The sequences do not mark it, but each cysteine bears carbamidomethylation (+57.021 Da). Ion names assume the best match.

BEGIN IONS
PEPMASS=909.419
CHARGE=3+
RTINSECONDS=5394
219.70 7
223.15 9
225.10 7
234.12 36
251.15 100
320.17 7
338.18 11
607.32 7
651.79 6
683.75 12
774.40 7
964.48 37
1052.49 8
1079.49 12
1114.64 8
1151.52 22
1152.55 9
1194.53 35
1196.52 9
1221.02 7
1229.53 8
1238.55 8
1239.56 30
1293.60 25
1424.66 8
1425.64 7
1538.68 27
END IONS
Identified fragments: b2 at 251.15 | y9 at 964.48 | y11 at 1194.53 | y14 at 1538.68 | y12 at 1293.60 | y21(2+) at 1151.52 | b3 at 338.18 | a2 at 223.15 | y23-18(2+) at 1229.53 | y23(2+) at 1238.55 | y13 at 1424.66 | b3-18 at 320.17 | y4 at 607.32 | int(HS) at 225.10 | b12(2+) at 651.79
Possible peptides: {"LHSSPQMAAQHNMVDDGSGGVEIW[+3.9949]R": "35%"}

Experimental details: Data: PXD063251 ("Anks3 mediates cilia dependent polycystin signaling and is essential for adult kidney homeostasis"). The sample comes from Mus musculus. Experimental condition: strain: Pkd1 flox/flox; Pax8rtTA; TetOCre; material: primary kidney cell culture; extract: anti-Anks3 immunoprecipitate, 75 kDa gel band. Protease used: trypsin. The mass spectrometer was Q Exactive Plus.